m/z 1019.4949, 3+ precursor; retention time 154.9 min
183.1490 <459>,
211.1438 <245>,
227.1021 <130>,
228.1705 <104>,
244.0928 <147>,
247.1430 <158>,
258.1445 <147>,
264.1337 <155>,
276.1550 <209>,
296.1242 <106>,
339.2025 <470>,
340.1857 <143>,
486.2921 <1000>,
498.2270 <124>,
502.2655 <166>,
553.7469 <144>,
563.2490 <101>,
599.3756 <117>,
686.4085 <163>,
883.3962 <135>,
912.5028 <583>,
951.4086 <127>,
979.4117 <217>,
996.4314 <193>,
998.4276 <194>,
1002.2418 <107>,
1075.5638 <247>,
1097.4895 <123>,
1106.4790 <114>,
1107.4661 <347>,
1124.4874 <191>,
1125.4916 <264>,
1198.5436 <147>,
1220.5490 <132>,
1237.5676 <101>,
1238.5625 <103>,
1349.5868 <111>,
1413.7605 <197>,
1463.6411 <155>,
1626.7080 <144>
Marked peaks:
- y2, 276.16
- y4, 486.29
- y5, 599.38
- y6, 686.41
- y8, 912.50
- y9, 1075.56
- y12, 1413.76
- b8, 996.43
- b9, 1124.49
- b10, 1237.57
- y2-H2O, 258.14
- b8-NH3, 979.41
- b9-H2O, 1106.48
- b9-NH3, 1107.47
- b9-H2O²⁺, 553.75
- b10-NH3, 1220.55
- b11-NH3, 1349.59
- b12-NH3, 1463.64
- b13-NH3, 1626.71
- a2, 264.13
- PL-CO internal, 183.15
- PL internal, 211.14
- PE internal, 227.10
- EN internal, 244.09
- PLQ internal, 339.20
- PIE internal, 340.19
- YPLQ internal, 502.27
- b9 iso1, 1125.49
- b10 iso1, 1238.56
ID: QYLNHD(-h2o)GWQIENYPLQYPESLPIEK
Reliability: less likely, 35%
Other candidates: none close
Neutral mass: 3055.463 Da

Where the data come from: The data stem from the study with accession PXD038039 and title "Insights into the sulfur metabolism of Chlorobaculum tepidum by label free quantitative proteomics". Source species: Chlorobaculum tepidum TLS. Recorded for this sample: material: whole cell lysate; time: 20 hours post incubation. Digest: trypsin. Spectra were acquired by HCD fragmentation.